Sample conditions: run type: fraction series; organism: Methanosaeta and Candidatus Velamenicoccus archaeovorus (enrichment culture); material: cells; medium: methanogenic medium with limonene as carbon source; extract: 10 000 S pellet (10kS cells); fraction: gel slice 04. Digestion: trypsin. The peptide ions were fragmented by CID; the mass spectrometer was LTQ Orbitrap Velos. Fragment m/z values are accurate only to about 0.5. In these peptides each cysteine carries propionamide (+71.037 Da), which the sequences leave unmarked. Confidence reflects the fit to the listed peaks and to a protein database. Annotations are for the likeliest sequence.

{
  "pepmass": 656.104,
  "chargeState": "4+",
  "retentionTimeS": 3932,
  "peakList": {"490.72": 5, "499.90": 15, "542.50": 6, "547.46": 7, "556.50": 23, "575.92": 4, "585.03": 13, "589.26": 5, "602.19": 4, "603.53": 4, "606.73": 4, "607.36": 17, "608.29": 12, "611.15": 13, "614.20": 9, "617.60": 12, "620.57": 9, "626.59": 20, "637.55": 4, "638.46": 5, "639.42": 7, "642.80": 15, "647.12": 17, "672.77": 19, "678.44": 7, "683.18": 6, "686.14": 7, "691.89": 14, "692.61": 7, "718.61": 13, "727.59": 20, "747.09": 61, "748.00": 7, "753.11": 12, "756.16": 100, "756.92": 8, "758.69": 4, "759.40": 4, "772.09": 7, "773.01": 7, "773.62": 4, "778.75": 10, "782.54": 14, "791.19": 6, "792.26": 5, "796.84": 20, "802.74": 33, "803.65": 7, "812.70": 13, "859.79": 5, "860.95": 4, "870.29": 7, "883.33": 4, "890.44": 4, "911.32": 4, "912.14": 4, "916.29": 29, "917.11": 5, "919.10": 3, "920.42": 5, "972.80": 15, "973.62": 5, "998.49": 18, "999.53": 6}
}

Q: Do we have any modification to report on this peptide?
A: Modifications to report: none.

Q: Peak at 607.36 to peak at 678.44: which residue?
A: Difference 71.08, in line with alanine (A) (residue mass 71.04).

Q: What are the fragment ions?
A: b10²⁺ = 499.90, b11²⁺ = 556.50, b12²⁺ = 585.03, y7 = 607.36, y19³⁺ = 614.20, b13²⁺ = 620.57, y13²⁺ = 626.59, y8 = 678.44, y14²⁺ = 691.89, y15²⁺ = 727.59, y16-H2O²⁺ = 747.09, y16²⁺ = 756.16, b8 = 782.54, y25³⁺ or b16²⁺ = 802.74, y17²⁺ = 812.70, b18²⁺ = 916.29, b19²⁺ = 972.80, b10 = 998.49, b10 isotope = 999.53

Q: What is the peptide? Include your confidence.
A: DTAGKPIVTDLGAMPHLLIAGTTGSGK
Confidence: high, 99%

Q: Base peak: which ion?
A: The peak at m/z 756.16 is assigned to y16²⁺, which represents the last 16 residues (GAMPHLLIAGTTGSGK), charge 2+.

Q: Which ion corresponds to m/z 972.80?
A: m/z 972.80 corresponds to b19²⁺, i.e. the first 19 residues (DTAGKPIVTDLGAMPHLLI), charge 2+.